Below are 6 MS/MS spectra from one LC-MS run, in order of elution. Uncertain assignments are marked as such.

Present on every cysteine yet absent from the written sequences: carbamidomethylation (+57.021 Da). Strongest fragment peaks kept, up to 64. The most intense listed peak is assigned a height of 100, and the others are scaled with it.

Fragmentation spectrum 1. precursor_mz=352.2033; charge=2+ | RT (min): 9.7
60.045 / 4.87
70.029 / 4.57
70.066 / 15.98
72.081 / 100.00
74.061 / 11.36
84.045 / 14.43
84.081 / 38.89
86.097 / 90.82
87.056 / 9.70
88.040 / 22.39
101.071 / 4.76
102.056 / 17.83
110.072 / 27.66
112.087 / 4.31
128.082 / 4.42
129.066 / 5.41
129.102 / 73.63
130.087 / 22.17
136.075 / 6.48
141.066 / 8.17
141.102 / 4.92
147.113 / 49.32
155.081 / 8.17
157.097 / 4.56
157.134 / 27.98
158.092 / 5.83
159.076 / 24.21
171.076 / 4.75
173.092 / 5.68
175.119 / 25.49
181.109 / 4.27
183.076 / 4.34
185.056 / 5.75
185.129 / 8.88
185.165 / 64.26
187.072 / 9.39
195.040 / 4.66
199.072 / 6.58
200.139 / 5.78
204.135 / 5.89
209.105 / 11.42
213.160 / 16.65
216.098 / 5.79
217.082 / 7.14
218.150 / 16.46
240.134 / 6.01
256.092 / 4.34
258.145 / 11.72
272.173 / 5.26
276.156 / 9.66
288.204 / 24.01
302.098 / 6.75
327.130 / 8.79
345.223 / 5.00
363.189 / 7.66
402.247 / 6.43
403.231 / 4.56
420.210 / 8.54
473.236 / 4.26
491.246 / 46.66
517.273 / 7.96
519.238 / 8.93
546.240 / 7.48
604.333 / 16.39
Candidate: VLAGSEK
Confidence: firm
Alternative assignments: none
Modified residues: none
Monoisotopic mass: 702.3912 Da
Bond coverage: 6 of 6
Interpreted peaks: 72.081: imm V; 86.097: imm L/I; 129.102: y1-H2O; 185.165: a2; 147.113: y1; 491.246: y5; 84.081: imm K-NH3; 157.134: internal LA-CO; 130.087: y1-NH3; 102.056: imm E; 213.160: b2; 604.333: y6; 84.045: imm E-H2O; 258.145: y2-H2O; 276.156: y2; 185.129: internal LA; 420.210: y4; 363.189: y3; 217.082: internal SE; 199.072: internal SE-H2O; 216.098: internal AGS; 129.066: internal AG; 60.045: imm S; 101.071: internal AG-CO; 473.236: y5-H2O

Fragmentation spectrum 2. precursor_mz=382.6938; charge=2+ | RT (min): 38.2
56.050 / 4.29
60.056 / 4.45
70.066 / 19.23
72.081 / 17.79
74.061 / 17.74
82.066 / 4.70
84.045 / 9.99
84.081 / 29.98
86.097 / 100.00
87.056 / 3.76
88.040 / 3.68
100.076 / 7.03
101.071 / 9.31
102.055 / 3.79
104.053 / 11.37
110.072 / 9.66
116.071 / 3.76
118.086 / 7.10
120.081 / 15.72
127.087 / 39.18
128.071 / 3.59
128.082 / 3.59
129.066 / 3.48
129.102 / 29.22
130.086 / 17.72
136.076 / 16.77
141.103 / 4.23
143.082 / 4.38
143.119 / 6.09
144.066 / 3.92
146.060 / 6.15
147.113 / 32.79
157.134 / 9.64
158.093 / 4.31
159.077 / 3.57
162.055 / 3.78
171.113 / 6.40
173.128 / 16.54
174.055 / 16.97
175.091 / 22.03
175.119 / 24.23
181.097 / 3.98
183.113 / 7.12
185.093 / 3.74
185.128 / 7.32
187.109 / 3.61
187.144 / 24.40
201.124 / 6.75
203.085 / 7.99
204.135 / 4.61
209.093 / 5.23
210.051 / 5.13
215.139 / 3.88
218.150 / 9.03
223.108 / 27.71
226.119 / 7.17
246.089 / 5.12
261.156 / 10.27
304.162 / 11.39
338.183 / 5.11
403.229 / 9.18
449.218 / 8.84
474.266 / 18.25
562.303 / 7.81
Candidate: AMLGMNK
Confidence: tentative
Alternative assignments: none
Interpreted peaks: 86.097: imm L/I; 147.113: y1; 84.081: imm K-NH3; 129.102: y1-H2O; 175.091: a2; 130.086: y1-NH3; 104.053: imm M; 261.156: y2; 449.218: y4; 203.085: b2; 562.303: y5; 87.056: imm N

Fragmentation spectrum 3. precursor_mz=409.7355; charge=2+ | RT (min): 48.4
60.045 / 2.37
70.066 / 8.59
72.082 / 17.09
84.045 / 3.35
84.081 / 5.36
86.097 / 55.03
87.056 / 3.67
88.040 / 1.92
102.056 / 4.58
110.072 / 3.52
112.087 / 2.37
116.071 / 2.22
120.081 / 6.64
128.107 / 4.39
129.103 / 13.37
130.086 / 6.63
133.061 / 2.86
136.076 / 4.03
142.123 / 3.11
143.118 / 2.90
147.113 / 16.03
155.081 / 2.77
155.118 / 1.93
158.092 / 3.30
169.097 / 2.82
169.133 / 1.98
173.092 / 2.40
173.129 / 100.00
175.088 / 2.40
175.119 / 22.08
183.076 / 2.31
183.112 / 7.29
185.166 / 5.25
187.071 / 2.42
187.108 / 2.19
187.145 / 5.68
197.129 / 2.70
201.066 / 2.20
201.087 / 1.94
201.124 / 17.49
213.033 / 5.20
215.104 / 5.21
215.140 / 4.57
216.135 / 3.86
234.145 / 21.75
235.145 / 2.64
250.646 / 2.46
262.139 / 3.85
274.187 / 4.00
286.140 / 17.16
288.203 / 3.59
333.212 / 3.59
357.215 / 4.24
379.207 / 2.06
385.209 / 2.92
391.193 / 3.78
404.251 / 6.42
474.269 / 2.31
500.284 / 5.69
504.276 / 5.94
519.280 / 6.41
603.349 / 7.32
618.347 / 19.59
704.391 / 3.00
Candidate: SIVDAVSK
Confidence: good
Alternative assignments: none
Modified residues: none
Monoisotopic mass: 817.4545 Da
Bond coverage: 6 of 7
Interpreted peaks: 173.129: a2; 86.097: imm L/I; 234.145: y2; 618.347: y6; 201.124: b2; 286.140: internal VDA; 72.082: imm V; 147.113: y1; 129.103: y1-H2O; 183.112: b2-H2O; 130.086: y1-NH3; 404.251: y4; 519.280: y5; 84.081: imm K-NH3; 215.104: internal VD; 357.215: y7-H2O²⁺; 216.135: y2-H2O; 333.212: y3; 385.209: internal VDAV; 169.097: internal VS-H2O; 187.071: internal DA; 60.045: a1; 187.108: internal VS; 88.040: imm D

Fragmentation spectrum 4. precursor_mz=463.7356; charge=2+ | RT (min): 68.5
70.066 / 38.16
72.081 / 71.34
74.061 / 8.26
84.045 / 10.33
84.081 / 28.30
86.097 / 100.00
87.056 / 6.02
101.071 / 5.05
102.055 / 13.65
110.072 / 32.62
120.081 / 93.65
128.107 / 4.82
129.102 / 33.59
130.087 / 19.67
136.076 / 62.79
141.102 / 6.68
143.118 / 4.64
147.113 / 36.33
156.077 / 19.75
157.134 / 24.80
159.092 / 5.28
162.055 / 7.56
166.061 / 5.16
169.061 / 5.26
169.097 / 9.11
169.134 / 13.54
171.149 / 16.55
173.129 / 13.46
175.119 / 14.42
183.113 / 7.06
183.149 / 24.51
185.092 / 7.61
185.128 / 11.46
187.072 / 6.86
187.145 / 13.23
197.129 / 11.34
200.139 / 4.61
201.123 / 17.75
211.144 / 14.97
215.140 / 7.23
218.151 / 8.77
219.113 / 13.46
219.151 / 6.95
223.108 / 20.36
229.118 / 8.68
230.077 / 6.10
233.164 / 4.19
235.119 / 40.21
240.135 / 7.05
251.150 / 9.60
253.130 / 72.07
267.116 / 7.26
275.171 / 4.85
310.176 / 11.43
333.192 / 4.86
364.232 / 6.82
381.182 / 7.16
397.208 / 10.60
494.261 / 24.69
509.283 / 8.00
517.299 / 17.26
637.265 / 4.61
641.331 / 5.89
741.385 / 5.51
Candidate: EGVFPSYK
Confidence: good
Alternative assignments: none
Modified residues: none
Monoisotopic mass: 925.4545 Da
Bond coverage: 6 of 7
Interpreted peaks: 120.081: imm F; 72.081: imm V; 136.076: imm Y; 70.066: imm P; 147.113: y1; 129.102: y1-H2O; 84.081: imm K-NH3; 494.261: y4; 130.087: y1-NH3; 102.055: a1; 310.176: y2; 397.208: y3; 84.045: imm E-H2O; 187.072: b2; 641.331: y5; 169.061: b2-H2O

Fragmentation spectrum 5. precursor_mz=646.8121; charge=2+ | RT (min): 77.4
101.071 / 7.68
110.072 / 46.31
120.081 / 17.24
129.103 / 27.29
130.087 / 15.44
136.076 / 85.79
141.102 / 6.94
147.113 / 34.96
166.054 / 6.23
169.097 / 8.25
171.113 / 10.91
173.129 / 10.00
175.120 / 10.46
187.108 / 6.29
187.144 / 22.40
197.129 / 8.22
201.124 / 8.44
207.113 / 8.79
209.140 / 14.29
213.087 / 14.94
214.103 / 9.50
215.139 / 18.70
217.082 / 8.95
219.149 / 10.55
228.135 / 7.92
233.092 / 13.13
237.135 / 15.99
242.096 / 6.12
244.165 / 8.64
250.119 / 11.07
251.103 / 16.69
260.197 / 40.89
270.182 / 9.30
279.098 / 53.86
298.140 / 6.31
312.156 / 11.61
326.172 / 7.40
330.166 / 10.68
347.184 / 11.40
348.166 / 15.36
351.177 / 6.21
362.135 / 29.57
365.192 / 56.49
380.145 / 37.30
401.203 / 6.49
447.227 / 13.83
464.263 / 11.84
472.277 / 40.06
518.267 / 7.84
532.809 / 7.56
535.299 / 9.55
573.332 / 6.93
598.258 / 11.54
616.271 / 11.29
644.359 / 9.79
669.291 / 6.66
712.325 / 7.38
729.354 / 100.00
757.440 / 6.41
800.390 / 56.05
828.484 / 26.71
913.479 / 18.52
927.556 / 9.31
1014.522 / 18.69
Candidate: YDTLAPNRDDL
Confidence: good
Alternative assignments: none
Modified residues: none
Monoisotopic mass: 1291.6044 Da
Bond coverage: 4 of 10
Interpreted peaks: 729.354: y6; 136.076: imm Y; 800.390: y7; 279.098: b2; 380.145: b3; 362.135: b3-H2O; 1014.522: y9; 913.479: y8; 251.103: a2; 312.156: internal DTL-H2O; 598.258: internal PNRDD; 330.166: internal DTL; 712.325: y6-NH3; 401.203: internal DTLA
Looks chimeric with: LNHVAIATPDLK, charge 2, m/z 646.37; its peaks: 147.113: y1; 228.135: b2; 260.197: y2; 365.192: b3; 464.263: b4; 472.277: y4; 535.299: b5; 644.359: y6; 828.484: y8; 927.556: y9

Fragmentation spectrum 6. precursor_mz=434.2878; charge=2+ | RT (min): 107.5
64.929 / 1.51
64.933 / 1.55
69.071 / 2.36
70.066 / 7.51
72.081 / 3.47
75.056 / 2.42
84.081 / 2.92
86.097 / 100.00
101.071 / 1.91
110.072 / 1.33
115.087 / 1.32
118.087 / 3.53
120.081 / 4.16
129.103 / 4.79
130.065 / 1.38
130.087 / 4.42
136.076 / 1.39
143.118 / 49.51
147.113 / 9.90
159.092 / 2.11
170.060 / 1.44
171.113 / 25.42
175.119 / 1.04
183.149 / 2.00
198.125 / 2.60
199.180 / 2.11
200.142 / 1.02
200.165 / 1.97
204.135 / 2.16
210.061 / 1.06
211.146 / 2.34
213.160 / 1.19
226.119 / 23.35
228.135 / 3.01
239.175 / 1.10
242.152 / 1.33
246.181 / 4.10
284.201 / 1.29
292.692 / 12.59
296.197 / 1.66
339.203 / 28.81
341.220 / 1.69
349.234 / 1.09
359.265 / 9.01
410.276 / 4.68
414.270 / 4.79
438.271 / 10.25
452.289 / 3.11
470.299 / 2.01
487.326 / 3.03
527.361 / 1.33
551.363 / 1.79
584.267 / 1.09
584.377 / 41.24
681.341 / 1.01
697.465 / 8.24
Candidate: GIIPQLVK
Confidence: good
Alternative assignments: none
Modified residues: none
Monoisotopic mass: 866.5589 Da
Bond coverage: 6 of 7
Interpreted peaks: 86.097: imm L/I; 143.118: a2; 584.377: y5; 339.203: internal IPQ; 171.113: b2; 226.119: internal PQ; 292.692: y5²⁺; 438.271: internal PQLV; 147.113: y1; 359.265: y3; 697.465: y6; 70.066: imm P; 129.103: y1-H2O; 130.087: y1-NH3; 246.181: y2; 72.081: imm V; 452.289: internal IIPQ; 487.326: y4; 84.081: imm K-NH3; 198.125: internal PQ-CO; 211.146: internal IP; 470.299: y4-NH3; 183.149: internal IP-CO; 101.071: imm Q; 341.220: internal QLV; 242.152: internal QL; 213.160: internal LV; 349.234: y6²⁺

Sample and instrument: Organisms in this study: Caenorhabditis elegans and Homo sapiens. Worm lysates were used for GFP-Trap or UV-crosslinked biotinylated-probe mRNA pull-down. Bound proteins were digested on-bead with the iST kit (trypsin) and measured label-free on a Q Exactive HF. The enzyme used for digestion was trypsin. Measured on Q Exactive HF (HCD).